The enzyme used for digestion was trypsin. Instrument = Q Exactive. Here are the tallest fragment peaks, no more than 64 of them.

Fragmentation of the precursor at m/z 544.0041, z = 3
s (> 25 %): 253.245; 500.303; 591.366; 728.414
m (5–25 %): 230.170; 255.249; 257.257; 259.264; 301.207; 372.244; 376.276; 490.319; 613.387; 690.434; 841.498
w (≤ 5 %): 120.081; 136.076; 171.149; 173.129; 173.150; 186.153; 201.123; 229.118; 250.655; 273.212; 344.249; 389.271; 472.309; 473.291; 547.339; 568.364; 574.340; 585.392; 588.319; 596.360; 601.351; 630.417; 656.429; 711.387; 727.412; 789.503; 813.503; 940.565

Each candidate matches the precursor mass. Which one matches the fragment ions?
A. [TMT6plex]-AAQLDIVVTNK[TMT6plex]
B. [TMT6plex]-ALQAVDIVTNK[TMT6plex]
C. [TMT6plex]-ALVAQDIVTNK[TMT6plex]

Option A.

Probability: 0.99
Peak labels: b5 728.41, b3 500.30, y3 591.37, intact tag 230.17, b6 841.50, y2 490.32, y1 376.28, y4 690.43, b2 372.24, b4 613.39, b1 301.21, a3 472.31, b7 940.57, y2-NH3 473.29, internal-LD 229.12, a6 813.50, internal-VT 201.12, y5 789.50, a1 273.21, b4-NH3 596.36, b5-NH3 711.39, a4 585.39, a2 344.25, y3-NH3 574.34, internal-VT-CO 173.13